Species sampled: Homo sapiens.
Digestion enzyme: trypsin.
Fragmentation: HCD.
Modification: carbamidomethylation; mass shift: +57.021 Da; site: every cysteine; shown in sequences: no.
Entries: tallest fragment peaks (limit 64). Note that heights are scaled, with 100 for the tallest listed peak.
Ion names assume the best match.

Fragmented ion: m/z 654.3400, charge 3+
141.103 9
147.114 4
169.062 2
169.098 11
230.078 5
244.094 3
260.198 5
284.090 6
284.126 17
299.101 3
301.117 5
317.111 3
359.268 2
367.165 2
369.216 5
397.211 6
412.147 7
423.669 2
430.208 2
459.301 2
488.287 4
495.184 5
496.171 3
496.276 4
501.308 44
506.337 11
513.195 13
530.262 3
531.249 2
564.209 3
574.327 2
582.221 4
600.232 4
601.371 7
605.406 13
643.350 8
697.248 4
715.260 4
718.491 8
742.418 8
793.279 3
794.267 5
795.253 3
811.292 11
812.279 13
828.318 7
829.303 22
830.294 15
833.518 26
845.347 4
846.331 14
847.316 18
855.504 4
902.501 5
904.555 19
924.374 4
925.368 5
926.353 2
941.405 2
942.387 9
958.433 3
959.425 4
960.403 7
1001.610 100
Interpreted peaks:
- y1, 147.11
- y2, 260.20
- y3, 359.27
- y4, 506.34
- y5, 605.41
- y6, 718.49
- y7, 833.52
- y8, 904.56
- y9, 1001.61
- y9^2, 501.31
- b8, 846.33
- b2-H2O, 169.06
- b3-H2O, 284.09
- b4-H2O, 412.15
- b5-H2O, 513.20
- b6-H2O, 600.23
- b7-NH3, 715.26
- b8-H2O, 828.32
- b8-NH3, 829.30
- b9-H2O, 941.41
- b9-NH3, 942.39
- PA-CO internal, 141.10
- PA internal, 169.10
- DQ internal, 244.09
- PAD internal, 284.13
- GDQ internal, 301.12
- IPAD internal, 397.21
- IVFV internal, 459.30
- PADIV internal, 496.28
- PADIVF internal, 643.35
Best candidate: EGDQTSNNIPADIVFVLK with an M+1 precursor (confidence 0.80); EGDQTSNN[Deamidated]IPADIVFVLK (confidence 0.05); EGDQTSN[Deamidated]NIPADIVFVLK (confidence 0.05)
Neutral mass: 1959.998 Da (M+1 peak)